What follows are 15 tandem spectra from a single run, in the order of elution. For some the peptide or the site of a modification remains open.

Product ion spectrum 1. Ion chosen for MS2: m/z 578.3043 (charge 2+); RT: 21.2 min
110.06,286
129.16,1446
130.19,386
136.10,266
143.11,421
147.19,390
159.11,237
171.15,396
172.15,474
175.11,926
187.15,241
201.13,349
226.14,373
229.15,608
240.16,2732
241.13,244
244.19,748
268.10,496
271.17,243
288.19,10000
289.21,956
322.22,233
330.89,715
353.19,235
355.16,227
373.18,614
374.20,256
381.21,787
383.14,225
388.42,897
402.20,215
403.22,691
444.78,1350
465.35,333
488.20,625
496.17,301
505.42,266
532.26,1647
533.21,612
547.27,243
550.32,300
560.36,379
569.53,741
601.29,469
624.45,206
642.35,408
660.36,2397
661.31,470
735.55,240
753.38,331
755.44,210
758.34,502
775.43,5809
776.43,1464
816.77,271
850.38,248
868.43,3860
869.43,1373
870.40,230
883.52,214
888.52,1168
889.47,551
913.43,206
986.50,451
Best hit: D[Dehydrated]GIIDKEDLR, 0.85
Chemical formula: C49H82N14O18
Error: +0.8 ppm
Matched intensity: 72%
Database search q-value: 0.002
Stretches of unproven order: D1-I3
Labelled peaks:
175.11	y1+
240.16	a3+
268.10	b3+
271.17	y2-NH3+
288.19	y2+
353.19	a4+
381.21	b4+
388.42	y6++
403.22	y3+
444.78	y7++
496.17	b5+
532.26	y4+
533.21	y4+ M+1
624.45	b6+
642.35	y5-H2O+
660.36	y5+
661.31	y5+ M+1
753.38	b7+
758.34	y6-NH3+
775.43	y6+
776.43	y6+ M+1
850.38	b8-H2O+
868.43	b8+
869.43	b8+ M+1
888.52	y7+
889.47	y7+ M+1

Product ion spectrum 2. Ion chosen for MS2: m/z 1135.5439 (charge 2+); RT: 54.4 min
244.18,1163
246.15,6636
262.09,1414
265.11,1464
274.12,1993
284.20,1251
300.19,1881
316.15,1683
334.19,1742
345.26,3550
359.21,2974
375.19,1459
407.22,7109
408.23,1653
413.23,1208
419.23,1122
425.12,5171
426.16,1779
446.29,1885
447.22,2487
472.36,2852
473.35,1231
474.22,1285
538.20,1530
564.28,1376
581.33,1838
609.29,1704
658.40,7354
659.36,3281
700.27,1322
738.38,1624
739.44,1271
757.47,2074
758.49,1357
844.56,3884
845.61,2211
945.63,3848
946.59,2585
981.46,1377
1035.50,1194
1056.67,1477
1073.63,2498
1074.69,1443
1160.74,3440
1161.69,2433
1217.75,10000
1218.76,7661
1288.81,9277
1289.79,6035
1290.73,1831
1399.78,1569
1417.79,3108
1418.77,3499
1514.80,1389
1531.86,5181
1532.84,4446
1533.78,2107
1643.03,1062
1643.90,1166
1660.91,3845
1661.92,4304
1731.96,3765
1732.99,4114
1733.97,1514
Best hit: YTC[Carbamidomethyl]LAENEAGSQ[Deamidated]TSVGELIVK, 0.35; YTC[Carbamidomethyl]LAENEAGSQTSVGELIVK at M+1, 0.35; YTC[Carbamidomethyl]LAEN[Deamidated]EAGSQTSVGELIVK, 0.20
Labelled peaks, assuming the first:
246.15	y2+
265.11	b2+
359.21	y3+
407.22	b3-H2O+
408.23	b3-H2O+ M+1
425.12	b3+
426.16	b3+ M+1
472.36	y4+
473.35	y4+ M+1
538.20	b4+
581.33	a5+ or y11++
609.29	b5+
658.40	y6+
659.36	y6+ M+1
738.38	b6+
757.47	y7+
844.56	y8+
845.61	y8+ M+1
945.63	y9+
946.59	y9+ M+1
981.46	b8+
1035.50	b9-NH3+
1056.67	y10-H2O+
1418.77	y14+
1514.80	y15-H2O+
1532.84	y15+
1533.78	y15+ M+1
1643.90	y16-H2O+
1661.92	y16+

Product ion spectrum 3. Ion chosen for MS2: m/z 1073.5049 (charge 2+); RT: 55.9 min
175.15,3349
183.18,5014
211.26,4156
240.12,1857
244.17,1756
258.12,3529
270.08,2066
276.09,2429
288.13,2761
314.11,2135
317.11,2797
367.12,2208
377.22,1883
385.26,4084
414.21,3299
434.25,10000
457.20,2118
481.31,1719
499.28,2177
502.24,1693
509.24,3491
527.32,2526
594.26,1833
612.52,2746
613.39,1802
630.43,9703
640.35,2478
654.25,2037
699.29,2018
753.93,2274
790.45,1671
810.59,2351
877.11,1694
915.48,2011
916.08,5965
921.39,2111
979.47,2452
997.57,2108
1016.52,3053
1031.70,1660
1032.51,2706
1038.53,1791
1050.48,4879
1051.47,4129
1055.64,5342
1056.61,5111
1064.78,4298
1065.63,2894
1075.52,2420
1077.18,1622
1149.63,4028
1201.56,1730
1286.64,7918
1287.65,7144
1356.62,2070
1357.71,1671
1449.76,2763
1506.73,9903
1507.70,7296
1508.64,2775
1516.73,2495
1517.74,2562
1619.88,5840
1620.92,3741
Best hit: N[Deamidated]GGSPIIGYHVEMC[Carbamidomethyl]PVGTEK, 0.85
Chemical formula: C92H144N24O31S2
Error: +3.8 ppm
Matched intensity: 60%
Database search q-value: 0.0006
Stretches of unproven order: N1-S4, P15-V16, E19-K20
Labelled peaks:
276.09	y2+
317.11	b4+
377.22	y3+
414.21	b5+
434.25	y4+
499.28	a6+
509.24	b6-H2O+
527.32	b6+
630.43	y6+
640.35	b7+
753.93	y13++
790.45	y7+
810.59	y14++
915.48	y16++
921.39	y8+
979.47	b10-H2O+
997.57	b10+
1032.51	y9-H2O+
1050.48	y9+
1051.47	y9+ M+1
1064.78	precursor-H2O++
1149.63	y10+
1286.64	y11+
1287.65	y11+ M+1
1356.62	b13+
1357.71	b13+ M+1
1449.76	y12+
1506.73	y13+
1507.70	y13+ M+1
1516.73	b14+
1517.74	b14+ M+1
1619.88	y14+
1620.92	y14+ M+1

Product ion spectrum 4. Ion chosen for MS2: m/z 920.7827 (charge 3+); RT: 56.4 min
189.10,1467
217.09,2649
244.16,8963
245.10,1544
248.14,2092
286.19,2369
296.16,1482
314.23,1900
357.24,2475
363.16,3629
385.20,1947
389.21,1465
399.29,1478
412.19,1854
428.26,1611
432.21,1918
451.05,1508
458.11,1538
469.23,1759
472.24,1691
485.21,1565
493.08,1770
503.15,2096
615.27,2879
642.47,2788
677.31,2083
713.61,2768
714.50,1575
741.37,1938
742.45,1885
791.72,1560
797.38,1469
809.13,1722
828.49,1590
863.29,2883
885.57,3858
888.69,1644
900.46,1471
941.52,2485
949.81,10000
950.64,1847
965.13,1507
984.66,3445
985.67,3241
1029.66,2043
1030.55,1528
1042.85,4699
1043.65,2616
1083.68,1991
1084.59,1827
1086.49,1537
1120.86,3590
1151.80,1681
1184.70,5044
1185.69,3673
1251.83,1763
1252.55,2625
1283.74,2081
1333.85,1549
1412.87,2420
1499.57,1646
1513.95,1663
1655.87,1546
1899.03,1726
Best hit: C[Carbamidomethyl]SN[Deamidated]SAGVGEPSEATEVTVVGDKLDIPK, 0.98
Chemical formula: C115H190N30O46S
Error: +3.3 ppm
Matched intensity: 55%
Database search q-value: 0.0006
Stretches of unproven order: C1-S2, S4-A5, G6-V7, G8-E9, P10-A13, K22-L23, P26-K27
Labelled peaks:
244.16	y2+
248.14	b2+
357.24	y3+
363.16	b3+
432.21	b4-H2O+
472.24	y4+
493.08	y9++
503.15	b5-H2O+
615.27	b13-H2O++
642.47	y12++
677.31	b7+
713.61	y6+
714.50	y6+ M+1
828.49	y7+
863.29	b9+
885.57	y8+
949.81	y18++
984.66	y9+
1042.85	y20++
1083.68	y10+
1120.86	y22++
1184.70	y11+
1185.69	y11+ M+1
1283.74	y12+
1412.87	y13+
1513.95	y14+

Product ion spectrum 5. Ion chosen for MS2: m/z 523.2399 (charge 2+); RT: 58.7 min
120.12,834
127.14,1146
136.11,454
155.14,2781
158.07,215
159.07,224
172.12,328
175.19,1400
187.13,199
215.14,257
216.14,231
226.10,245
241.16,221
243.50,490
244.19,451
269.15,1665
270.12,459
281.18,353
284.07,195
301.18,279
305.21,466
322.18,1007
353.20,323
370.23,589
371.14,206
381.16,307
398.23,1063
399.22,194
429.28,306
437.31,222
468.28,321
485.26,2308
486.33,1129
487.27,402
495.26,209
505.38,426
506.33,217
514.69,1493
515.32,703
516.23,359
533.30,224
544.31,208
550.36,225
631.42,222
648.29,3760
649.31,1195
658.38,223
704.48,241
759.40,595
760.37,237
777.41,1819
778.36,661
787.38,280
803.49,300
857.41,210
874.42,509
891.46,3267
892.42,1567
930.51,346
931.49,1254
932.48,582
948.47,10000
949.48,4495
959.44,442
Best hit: PGNEYYFR, 0.99
Chemical formula: C49H64N12O14
Error: -1.2 ppm
Matched intensity: 79%
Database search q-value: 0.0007
Peptide ends: one end was not made by the enzyme
Stretches of unproven order: none
Labelled peaks:
120.12	immonium F
127.14	a2+
136.11	immonium Y
155.14	b2+
158.07	y1-NH3+
175.19	y1+
241.16	a3+
269.15	b3+
305.21	y2-NH3+
322.18	y2+
370.23	a4+
381.16	b4-NH3+
398.23	b4+
399.22	b4+ M+1
468.28	y3-NH3+
485.26	y3+
533.30	a5+
544.31	b5-NH3+
631.42	y4-NH3+
648.29	y4+
649.31	y4+ M+1
759.40	y5-H2O+
777.41	y5+
778.36	y5+ M+1
874.42	y6-NH3+
891.46	y6+
892.42	y6+ M+1
930.51	y7-H2O+
931.49	y7-NH3+
932.48	y7-NH3+ M+1
948.47	y7+
949.48	y7+ M+1

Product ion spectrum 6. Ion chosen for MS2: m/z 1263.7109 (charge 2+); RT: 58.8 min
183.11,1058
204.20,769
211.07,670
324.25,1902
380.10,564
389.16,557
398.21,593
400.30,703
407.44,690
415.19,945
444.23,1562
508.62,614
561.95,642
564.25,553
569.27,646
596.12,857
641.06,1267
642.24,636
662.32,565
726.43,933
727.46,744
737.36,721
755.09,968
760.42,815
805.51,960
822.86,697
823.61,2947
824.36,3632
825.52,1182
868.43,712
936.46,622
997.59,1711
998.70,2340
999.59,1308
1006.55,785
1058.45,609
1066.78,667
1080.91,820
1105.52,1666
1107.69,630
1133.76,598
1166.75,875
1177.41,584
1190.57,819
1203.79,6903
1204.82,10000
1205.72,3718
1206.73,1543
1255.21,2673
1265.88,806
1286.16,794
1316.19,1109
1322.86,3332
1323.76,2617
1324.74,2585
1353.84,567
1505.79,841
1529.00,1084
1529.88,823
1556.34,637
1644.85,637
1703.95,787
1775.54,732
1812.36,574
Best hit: STEPILIKDPIDPPWPPGKPTVK at M+1, 0.90
Chemical formula: C119H189N27O33
Matched intensity: 30%
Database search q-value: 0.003
Stretches of unproven order: S1-P4, I5-D9, P10-D12, P13-W15, P17-K19, P20-K23
Labelled peaks:
398.21	b4-NH3+
415.19	b4+
444.23	y4+
726.43	y7+
805.51	y8-H2O+
823.61	y8+
997.59	b9+
1066.78	a10+
1190.57	b11-NH3+ or b22++
1203.79	y11+
1322.86	b12+
1323.76	b12+ M+1
1529.00	y14+
1529.88	y14+ M+1

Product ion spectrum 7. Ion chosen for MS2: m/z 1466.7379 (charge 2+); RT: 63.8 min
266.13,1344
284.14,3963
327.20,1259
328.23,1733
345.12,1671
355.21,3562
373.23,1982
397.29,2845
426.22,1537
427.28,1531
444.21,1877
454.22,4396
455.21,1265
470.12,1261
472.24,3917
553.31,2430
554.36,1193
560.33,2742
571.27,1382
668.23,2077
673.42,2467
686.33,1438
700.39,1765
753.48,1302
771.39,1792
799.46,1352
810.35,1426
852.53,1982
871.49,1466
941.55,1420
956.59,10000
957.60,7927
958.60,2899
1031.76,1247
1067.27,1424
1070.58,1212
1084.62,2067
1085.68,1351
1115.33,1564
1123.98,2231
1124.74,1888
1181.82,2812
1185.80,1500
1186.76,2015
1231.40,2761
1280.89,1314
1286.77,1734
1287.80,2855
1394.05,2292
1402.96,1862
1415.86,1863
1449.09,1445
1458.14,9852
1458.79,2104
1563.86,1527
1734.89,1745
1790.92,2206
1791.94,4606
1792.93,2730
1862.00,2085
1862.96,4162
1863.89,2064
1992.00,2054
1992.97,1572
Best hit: EGSVVVDLAAEAGGN[Deamidated]FETTKPGELYIHK, 0.65
Labelled peaks:
266.13	y2-H2O+
284.14	y2+
345.12	a4+
355.21	b4-H2O+
373.23	b4+
397.29	y3+
444.21	a5+
454.22	b5-H2O+
455.21	b5-H2O+ M+1
472.24	b5+
553.31	b6-H2O+
554.36	b6-H2O+ M+1
560.33	y4+
571.27	b6+
673.42	y5+
686.33	b7+
771.39	a8+
799.46	b8+
852.53	b9-H2O+
941.55	b10+
956.59	y8+
1070.58	b11+
1084.62	y9+
1085.68	y9+ M+1
1181.82	y22++
1185.80	y10+
1231.40	y23++
1280.89	y24++
1286.77	y11+
1415.86	y12+
1458.14	precursor-H2O++
1734.89	y15+
1791.94	y16+
1792.93	y16+ M+1
1862.96	y17+
1863.89	y17+ M+1
1992.00	y18+
1992.97	y18+ M+1

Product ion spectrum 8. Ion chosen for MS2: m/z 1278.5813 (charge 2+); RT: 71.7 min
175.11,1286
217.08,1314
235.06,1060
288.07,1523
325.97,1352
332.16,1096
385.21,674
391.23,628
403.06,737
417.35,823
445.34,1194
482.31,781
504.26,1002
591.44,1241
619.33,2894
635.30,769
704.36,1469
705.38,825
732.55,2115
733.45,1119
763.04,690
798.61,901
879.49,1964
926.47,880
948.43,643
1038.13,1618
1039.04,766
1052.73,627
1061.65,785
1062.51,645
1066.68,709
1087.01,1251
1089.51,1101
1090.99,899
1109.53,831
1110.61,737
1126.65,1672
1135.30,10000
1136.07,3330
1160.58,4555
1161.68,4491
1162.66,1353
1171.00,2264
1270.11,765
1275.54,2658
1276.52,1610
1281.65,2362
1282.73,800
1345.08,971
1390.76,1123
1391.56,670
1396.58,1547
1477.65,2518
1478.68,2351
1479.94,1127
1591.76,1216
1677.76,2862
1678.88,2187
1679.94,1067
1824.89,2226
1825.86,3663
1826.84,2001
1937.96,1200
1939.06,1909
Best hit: SEAPPHIFSISDN[Deamidated]AYQYMLTDR, 0.90
Chemical formula: C113H166N28O38S
Error: -6.2 ppm
Matched intensity: 61%
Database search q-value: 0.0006
Stretches of unproven order: S1-E2, S9-I10, T20-D21
Labelled peaks:
175.11	y1+
217.08	b2+
288.07	b3+
385.21	b4+
391.23	y3+
482.31	b5+
504.26	y4+
619.33	b6+
635.30	y5+
704.36	a7+
732.55	b7+
733.45	b7+ M+1
798.61	y6+
879.49	b8+
926.47	y7+
948.43	b9-H2O+
1038.13	y17++
1061.65	b10-H2O+
1062.51	b10-H2O+ M+1
1089.51	y8+
1135.30	y19++
1160.58	y9+
1275.54	y10+
1276.52	y10+ M+1
1281.65	b12+
1282.73	b12+ M+1
1390.76	y11+
1391.56	y11+ M+1
1396.58	b13+
1477.65	y12+
1478.68	y12+ M+1
1677.76	y14+
1678.88	y14+ M+1
1824.89	y15+
1937.96	y16+

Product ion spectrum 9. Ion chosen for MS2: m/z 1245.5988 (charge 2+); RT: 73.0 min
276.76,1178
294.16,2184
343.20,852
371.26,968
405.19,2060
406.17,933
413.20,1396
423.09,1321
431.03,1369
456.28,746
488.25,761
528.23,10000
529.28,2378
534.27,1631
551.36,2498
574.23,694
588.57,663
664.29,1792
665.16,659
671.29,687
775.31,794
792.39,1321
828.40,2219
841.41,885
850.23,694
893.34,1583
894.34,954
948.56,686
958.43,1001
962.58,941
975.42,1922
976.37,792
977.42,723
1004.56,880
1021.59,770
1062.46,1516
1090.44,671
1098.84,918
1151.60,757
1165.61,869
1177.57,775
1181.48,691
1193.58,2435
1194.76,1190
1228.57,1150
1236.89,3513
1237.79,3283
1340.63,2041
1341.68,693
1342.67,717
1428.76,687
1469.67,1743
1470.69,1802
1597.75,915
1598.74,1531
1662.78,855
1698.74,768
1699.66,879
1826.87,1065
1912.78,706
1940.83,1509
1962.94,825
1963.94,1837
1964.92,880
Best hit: RAGGAN[Deamidated]SNVFSMFEQTQIQEFK, 0.90
Chemical formula: C108H164N30O36S
Error: +7.4 ppm
Matched intensity: 67%
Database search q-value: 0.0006
Stretches of unproven order: R1-A5, S7-V9, F21-K22
Labelled peaks:
294.16	y2+
405.19	y3-H2O+
413.20	b5+
423.09	y3+
528.23	b6+
529.28	b6+ M+1
534.27	y4-NH3+
551.36	y4+
664.29	y5+
665.16	y5+ M+1
775.31	y6-NH3+
792.39	y6+
828.40	b9+
893.34	y7+
894.34	y7+ M+1
958.43	b10-NH3+
975.42	b10+
976.37	b10+ M+1
1004.56	y8-NH3+
1021.59	y8+
1062.46	b11+
1193.58	b12+
1194.76	b12+ M+1
1236.89	precursor-H2O++
1340.63	b13+
1341.68	b13+ M+1
1428.76	y11+
1469.67	b14+
1470.69	b14+ M+1
1597.75	b15+
1662.78	y13+
1698.74	b16+
1699.66	b16+ M+1
1826.87	b17+
1962.94	y16+

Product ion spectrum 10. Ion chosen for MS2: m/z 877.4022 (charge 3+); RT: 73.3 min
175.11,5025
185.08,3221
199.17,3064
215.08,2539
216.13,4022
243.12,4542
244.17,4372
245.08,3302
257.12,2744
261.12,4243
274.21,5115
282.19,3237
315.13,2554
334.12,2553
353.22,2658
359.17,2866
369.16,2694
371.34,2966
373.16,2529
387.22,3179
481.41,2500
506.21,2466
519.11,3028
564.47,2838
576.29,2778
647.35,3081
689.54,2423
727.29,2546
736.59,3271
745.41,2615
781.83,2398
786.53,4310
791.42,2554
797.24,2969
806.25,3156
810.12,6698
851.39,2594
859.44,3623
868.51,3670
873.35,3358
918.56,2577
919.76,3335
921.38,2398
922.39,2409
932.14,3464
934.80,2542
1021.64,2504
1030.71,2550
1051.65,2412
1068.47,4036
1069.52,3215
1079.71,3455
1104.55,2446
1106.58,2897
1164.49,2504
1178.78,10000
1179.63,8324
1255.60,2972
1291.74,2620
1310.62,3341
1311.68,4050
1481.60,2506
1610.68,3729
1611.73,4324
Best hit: LC[Carbamidomethyl]PTTSFLVENLDEHQ[Deamidated]MYEFR, 0.25; LC[Carbamidomethyl]PTTSFLVEN[Deamidated]LDEHQMYEFR, 0.15
Labelled peaks, assuming the first:
175.11	y1+
274.21	b2+
353.22	b3-H2O+
371.34	b3+
373.16	y5++
506.21	y7++
727.29	y5-H2O+
745.41	y5+
786.53	y19+++
806.25	y12++
1255.60	y9+
1611.73	y12+

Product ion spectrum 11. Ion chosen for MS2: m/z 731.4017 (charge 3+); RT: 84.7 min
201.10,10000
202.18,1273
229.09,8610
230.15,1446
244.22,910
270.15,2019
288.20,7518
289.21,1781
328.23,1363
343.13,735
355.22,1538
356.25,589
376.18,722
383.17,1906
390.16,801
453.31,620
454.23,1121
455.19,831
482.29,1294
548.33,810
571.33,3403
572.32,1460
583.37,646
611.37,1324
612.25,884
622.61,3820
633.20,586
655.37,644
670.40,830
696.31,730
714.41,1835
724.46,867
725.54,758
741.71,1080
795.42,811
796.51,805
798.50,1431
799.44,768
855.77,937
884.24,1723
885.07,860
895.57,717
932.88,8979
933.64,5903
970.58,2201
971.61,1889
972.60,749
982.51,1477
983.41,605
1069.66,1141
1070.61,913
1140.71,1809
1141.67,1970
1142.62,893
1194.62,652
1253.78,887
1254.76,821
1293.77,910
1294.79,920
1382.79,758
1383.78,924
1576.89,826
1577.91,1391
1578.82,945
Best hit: no peptide assigned

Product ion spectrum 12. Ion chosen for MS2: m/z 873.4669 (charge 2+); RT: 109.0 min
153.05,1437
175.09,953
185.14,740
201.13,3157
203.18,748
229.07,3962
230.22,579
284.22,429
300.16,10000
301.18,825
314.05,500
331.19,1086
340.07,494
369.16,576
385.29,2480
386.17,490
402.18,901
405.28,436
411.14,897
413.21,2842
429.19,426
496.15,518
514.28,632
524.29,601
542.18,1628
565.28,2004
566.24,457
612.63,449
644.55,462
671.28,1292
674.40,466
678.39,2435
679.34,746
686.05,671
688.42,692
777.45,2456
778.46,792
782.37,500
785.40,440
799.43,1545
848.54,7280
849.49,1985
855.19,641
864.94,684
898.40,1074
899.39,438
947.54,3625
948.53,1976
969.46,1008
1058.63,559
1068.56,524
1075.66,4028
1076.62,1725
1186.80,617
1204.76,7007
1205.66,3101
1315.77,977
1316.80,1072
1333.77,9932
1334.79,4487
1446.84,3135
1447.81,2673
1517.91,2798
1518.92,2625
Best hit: PMAIEEQVAVIYAGVR, 0.99
Chemical formula: C78H128N20O23S
Error: +0.6 ppm
Matched intensity: 88%
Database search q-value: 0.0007
Peptide ends: one end was not made by the enzyme
Stretches of unproven order: P1-M2, G14-V15
Labelled peaks:
175.09	y1+
201.13	a2+
229.07	b2+
300.16	b3+
331.19	y3+
385.29	a4+ or y4-NH3+
402.18	y4+
413.21	b4+
514.28	a5+
524.29	b5-H2O+
542.18	b5+
565.28	y5+
566.24	y5+ M+1
671.28	b6+
678.39	y6+
679.34	y6+ M+1
777.45	y7+
778.46	y7+ M+1
782.37	b7-NH3+
799.43	b7+
848.54	y8+
849.49	y8+ M+1
898.40	b8+
899.39	b8+ M+1
947.54	y9+
948.53	y9+ M+1
969.46	b9+
1058.63	y10-NH3+
1068.56	b10+
1075.66	y10+
1076.62	y10+ M+1
1186.80	y11-H2O+
1204.76	y11+
1205.66	y11+ M+1
1315.77	y12-H2O+
1316.80	y12-NH3+ or a12+
1333.77	y12+
1334.79	y12+ M+1
1446.84	y13+
1447.81	y13+ M+1
1517.91	y14+
1518.92	y14+ M+1

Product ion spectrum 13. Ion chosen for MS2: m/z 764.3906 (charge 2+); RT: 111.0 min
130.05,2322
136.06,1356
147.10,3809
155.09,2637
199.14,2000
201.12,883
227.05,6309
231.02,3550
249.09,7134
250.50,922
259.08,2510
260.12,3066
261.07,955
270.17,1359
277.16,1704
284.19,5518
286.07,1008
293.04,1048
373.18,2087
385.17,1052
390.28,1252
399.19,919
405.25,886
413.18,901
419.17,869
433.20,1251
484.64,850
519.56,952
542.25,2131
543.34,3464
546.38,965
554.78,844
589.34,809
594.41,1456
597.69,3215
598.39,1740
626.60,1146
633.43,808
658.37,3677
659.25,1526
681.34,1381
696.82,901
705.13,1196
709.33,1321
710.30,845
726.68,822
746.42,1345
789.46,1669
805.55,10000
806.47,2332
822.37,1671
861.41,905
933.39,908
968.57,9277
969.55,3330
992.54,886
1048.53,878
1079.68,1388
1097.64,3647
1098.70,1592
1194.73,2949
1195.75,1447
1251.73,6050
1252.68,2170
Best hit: EFGPEYFDGLIIK, 0.99
Chemical formula: C74H106N14O21
Error: +0.6 ppm
Matched intensity: 60%
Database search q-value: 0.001
Peptide ends: one end was not made by the enzyme
Stretches of unproven order: E1-F2, G9-L10
Labelled peaks:
130.05	y1-NH3+
136.06	immonium Y
147.10	y1+
249.09	a2+
259.08	b2-H2O+
260.12	y2+
277.16	b2+
373.18	y3+
413.18	b4-H2O+
542.25	b5-H2O+
543.34	y5+
597.69	y10++
626.60	y11++
658.37	y6+
659.25	y6+ M+1
805.55	y7+
806.47	y7+ M+1
968.57	y8+
969.55	y8+ M+1
1079.68	y9-H2O+
1097.64	y9+
1098.70	y9+ M+1
1194.73	y10+
1195.75	y10+ M+1
1251.73	y11+
1252.68	y11+ M+1

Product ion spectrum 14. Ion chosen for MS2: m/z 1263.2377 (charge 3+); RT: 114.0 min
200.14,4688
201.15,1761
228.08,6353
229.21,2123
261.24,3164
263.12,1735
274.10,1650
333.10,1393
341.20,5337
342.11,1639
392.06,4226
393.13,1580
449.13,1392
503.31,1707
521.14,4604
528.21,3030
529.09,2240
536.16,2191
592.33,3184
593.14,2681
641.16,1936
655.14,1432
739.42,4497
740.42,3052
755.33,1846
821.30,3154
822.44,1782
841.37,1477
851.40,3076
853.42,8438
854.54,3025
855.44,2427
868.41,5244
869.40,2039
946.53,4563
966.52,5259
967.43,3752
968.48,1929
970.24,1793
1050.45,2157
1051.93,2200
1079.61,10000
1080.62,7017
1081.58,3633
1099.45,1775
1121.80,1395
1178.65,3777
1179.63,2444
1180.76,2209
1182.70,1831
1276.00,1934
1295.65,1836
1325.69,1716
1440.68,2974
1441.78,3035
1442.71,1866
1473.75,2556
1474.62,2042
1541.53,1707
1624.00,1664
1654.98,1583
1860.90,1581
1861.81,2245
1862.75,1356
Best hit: NILPDEGEPTDEETTGDISDSMDFVLLNFAEMNK at M+1, 0.80; N[Deamidated]ILPDEGEPTDEETTGDISDSMDFVLLNFAEMNK, 0.05
Labelled peaks, assuming the first:
200.14	a2+
228.08	b2+
261.24	y2+
341.20	b3+
392.06	y3+
393.13	y3+ M+1
503.31	y4-H2O+
521.14	y4+
592.33	y5+
739.42	b7+ or y6+
851.40	b8-NH3+
853.42	y7+
854.54	y7+ M+1
868.41	b8+
869.40	b8+ M+1
966.52	y8+
967.43	y8+ M+1
1079.61	y9+
1080.62	y9+ M+1
1099.45	b21-H2O++
1178.65	y10+
1179.63	y10+ M+1
1325.69	y11+
1440.68	y12+
1441.78	y12+ M+1
1860.90	y16+
1861.81	y16+ M+1

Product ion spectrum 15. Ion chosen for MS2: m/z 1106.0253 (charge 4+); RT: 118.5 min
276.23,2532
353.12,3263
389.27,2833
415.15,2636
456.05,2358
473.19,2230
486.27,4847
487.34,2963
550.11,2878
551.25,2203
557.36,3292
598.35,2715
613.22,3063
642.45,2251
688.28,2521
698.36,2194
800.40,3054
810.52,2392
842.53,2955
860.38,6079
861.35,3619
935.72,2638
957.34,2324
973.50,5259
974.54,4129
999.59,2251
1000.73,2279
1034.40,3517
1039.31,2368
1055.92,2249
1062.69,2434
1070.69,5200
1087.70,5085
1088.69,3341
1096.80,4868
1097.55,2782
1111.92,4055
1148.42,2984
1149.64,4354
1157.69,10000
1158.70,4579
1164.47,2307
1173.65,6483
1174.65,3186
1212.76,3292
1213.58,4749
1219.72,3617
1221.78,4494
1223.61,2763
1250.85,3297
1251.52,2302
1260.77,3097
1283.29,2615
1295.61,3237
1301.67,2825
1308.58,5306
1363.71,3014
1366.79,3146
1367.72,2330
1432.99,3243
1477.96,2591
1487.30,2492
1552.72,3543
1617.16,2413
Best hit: AAPFNNWMEGAMEDLQDMFIVHSIEEIQSLITAHEQFK at M+1, 0.80
Labelled peaks:
276.23	y2-H2O+ or y4++
473.19	a5+
598.35	b6-NH3+
688.28	y5+
842.53	y7-H2O+
860.38	y7+
861.35	y7+ M+1
973.50	y8+
974.54	y8+ M+1
1034.40	y26+++
1111.92	y19++
1173.65	y10+
1174.65	y10+ M+1
1250.85	y21++
1301.67	y11+
1308.58	y22++

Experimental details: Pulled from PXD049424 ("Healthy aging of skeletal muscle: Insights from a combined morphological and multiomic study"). Source species: Homo sapiens. Conditions of this sample: material: skeletal muscle biopsy; clinical group: healthy (no neuromuscular disorder); extract: whole tissue protein lysate, tryptic digest. Enzymatic digestion was performed using trypsin. Acquisition details: instrument Orbitrap Fusion Lumos, fragmentation HCD. The fragment scans are low resolution (about ±0.5 m/z).